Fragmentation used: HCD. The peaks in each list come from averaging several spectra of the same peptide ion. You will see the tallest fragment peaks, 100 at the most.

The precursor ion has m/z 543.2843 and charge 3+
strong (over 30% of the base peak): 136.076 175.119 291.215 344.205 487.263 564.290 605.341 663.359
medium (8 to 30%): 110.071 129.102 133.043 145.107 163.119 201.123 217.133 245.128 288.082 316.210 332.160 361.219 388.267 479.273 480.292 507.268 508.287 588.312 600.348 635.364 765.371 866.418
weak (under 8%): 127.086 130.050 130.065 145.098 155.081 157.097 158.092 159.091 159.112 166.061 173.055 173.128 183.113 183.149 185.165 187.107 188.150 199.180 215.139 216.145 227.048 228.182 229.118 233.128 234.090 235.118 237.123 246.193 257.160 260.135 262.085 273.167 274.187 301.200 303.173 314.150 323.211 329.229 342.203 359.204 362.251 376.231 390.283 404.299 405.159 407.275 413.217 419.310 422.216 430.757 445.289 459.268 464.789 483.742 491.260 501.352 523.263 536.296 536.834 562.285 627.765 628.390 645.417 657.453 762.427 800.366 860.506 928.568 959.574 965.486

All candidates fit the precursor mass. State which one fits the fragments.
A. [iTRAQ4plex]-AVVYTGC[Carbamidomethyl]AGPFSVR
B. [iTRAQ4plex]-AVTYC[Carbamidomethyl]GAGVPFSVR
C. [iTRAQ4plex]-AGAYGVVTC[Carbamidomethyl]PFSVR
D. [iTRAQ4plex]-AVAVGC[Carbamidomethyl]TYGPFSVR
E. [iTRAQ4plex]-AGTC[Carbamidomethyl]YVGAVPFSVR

The answer is C, [iTRAQ4plex]-AGAYGVVTC[Carbamidomethyl]PFSVR.

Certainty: confident, 99%
Peak labels:
ion	m/z
y1	175.119
y2	274.187
y3	361.219
y4	508.287
y5	605.341
y5^2	303.173
y6	765.371
y7	866.418
y8	965.486
b1	216.145
b2	273.167
b3	344.205
b4	507.268
b5	564.290
b6	663.359
b7	762.427
y1-17	158.092
y2-17	257.160
y4-17	491.260
y5-17	588.312
a1	188.150
a3	316.210
a4	479.273
a5	536.296
a6	635.364
internal GV-28	129.102
internal GV	157.097
internal SV-28	159.112
internal VT-28	173.128
internal VT-18	183.113
internal SV	187.107
internal VT	201.123
internal PF-28	217.133
internal TC[Carbamidomethyl]-28	234.090
internal PF	245.128
internal TC[Carbamidomethyl]	262.085
internal PFS-18	314.150
internal PFS	332.160
internal C[Carbamidomethyl]PF	405.159
immonium C(cam)	133.043
immonium Y	136.076
tag ion	145.107